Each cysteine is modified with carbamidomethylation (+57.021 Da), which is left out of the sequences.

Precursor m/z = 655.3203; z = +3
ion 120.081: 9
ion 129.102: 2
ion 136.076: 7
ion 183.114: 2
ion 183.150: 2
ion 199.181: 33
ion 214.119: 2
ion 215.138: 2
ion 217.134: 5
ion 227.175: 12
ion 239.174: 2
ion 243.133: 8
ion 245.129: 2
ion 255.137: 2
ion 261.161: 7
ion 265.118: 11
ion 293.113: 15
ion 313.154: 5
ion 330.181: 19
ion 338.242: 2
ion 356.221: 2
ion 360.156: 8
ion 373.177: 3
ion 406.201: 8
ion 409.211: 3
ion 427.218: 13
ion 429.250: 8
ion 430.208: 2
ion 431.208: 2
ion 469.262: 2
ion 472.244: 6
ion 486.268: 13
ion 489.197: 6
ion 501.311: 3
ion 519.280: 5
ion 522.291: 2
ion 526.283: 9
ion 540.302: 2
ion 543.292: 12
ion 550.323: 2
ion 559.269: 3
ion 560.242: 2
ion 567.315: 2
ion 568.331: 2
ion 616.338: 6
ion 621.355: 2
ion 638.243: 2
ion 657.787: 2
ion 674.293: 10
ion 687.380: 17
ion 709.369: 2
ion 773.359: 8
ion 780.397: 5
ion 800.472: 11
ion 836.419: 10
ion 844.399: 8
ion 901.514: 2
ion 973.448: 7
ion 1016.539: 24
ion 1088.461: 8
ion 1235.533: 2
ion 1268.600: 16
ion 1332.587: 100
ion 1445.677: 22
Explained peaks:
431.21 → y3 +M(ox)HK
559.27 → y4 +Q
674.29 → y5 +D
773.36 → y6 +V
844.40 → y7 +A
973.45 → y8 +E
1088.46 → y9 +D
1235.53 → y10 +F
1332.59 → y11 +P
1445.68 → y12 +L
227.18 → b2 +II
356.22 → b3 +E
519.28 → b4 +Y
129.10 → y1-H2O
780.40 → y7-CH4SO
657.79 → y11-H2O²⁺
199.18 → a2
215.14 → int(IE-CO)
217.13 → int(PF-CO)
243.13 → int(IE)
245.13 → int(PF)
265.12 → int(EY-CO)
293.11 → int(EY)
360.16 → int(PFD)
489.20 → int(PFDE)
120.08 → imm(F)
136.08 → imm(Y)
Call: IIEYLPFDEAVDQM(ox)HK
Probability: 99%
Runners-up: none found
Modifications: oxidation on M14
Chemical formula: C89H134N20O28S
Calculated mass: 1962.9397 Da
Explained intensity: 57%
Bond coverage: 12 of 15
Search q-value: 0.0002
Source protein: Bifunctional lysine-specific demethylase and histidyl-hydroxylase (LOC113505739, A0A7E5WU31)

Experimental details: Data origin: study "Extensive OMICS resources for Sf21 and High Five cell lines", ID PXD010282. The study covers Spodoptera frugiperda and Trichoplusia ni. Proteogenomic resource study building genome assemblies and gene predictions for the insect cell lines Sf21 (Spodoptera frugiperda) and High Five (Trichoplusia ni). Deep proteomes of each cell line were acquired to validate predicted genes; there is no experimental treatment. Conditions of this sample: strain: High Five; material: cells; extract: tryptic peptides, high pH reversed-phase prefractionated; method: MaxQuant Andromeda peak list, HCD FTMS. The digest was prepared with trypsin. Note that fragments of known charge are reported as if singly charged.